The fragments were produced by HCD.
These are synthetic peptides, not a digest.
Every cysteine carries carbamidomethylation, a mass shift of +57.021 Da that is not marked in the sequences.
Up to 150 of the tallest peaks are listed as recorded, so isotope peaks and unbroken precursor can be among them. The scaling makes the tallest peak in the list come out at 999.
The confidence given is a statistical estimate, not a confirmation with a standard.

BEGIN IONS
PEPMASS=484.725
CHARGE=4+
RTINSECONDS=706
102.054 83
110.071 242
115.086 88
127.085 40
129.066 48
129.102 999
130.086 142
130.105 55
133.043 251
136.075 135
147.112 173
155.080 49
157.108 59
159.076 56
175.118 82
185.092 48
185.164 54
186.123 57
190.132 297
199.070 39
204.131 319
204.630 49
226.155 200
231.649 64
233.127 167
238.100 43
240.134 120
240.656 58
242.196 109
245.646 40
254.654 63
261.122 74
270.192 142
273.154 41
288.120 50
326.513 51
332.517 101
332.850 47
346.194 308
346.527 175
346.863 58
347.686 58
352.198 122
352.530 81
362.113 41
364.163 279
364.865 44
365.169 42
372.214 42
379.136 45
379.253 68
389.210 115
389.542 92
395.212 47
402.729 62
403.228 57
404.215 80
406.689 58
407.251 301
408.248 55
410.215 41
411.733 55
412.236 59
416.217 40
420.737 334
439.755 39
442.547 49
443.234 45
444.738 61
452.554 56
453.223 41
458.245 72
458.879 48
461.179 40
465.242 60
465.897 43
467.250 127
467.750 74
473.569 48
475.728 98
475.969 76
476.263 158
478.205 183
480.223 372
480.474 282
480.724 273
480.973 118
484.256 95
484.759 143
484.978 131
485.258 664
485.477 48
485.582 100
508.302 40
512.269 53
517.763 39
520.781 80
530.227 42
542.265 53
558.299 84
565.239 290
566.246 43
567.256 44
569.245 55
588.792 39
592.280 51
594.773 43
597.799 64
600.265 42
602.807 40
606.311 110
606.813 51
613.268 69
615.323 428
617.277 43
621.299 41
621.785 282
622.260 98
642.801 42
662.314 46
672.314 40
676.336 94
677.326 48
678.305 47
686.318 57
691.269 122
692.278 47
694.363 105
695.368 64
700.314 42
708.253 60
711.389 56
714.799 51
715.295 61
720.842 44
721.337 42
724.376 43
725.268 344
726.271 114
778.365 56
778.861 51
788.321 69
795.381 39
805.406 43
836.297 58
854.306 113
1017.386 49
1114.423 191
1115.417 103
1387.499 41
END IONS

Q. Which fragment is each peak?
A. 147.112 = y1, 204.131 = y2, 364.163 = y3, 478.205 = y4, 565.239 = y5, 725.268 = y6, 854.306 = y7, 1017.386 = y8, 1114.423 = y9, 714.799 = y12^2+, 270.192 = b2, 407.251 = b3, 508.302 = b4, 254.654 = b4^2+, 694.363 = b6, 347.686 = b6^2+, 411.733 = b7^2+, 606.311 = b10^2+, 686.318 = b11^2+, 129.102 = y1-H2O, 130.086 = y1-NH3, 186.123 = y2-H2O, 461.179 = y4-NH3, 708.253 = y6-NH3, 836.297 = y7-H2O, 127.085 = b2-NH3^2+, 245.646 = b4-H2O^2+, 677.326 = b6-NH3, 402.729 = b7-H2O^2+, 597.799 = b10-NH3^2+, 720.842 = b12-H2O^2+, 778.365 = b13-NH3^2+, 242.196 = a2, 379.253 = a3, 480.223 = p-H2O^4+, 480.474 = p-NH3^4+, 288.120 = int. TGE, 352.198 = int. IHT, 362.113 = int. CSN, 102.054 = E immonium, 110.071 = H immonium, 133.043 = C(cam) immonium, 136.075 = Y immonium, 130.105 = y1-H2O 13C, 365.169 = y3 13C, 403.228 = b7-H2O^2+ 13C, 480.724 = p-NH3^4+ 13C, 480.973 = p-NH3^4+ 13C2, 566.246 = y5 13C, 606.813 = b10^2+ 13C, 695.368 = b6 13C, 715.295 = y12^2+ 13C, 726.271 = y6 13C, 778.861 = b13-NH3^2+ 13C, 1115.417 = y9 13C

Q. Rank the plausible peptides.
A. RIHTGEKPYECSNCGK, probability 0.99

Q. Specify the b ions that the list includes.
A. b2, b3, b4, b6, b7, b10 and b11.

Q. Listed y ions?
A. y1, y2, y3, y4, y5, y6, y7, y8, y9 and y12.

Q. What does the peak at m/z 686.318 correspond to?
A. Identity of m/z 686.318: b11^2+ - the first 11 residues (RIHTGEKPYEC), charge 2+.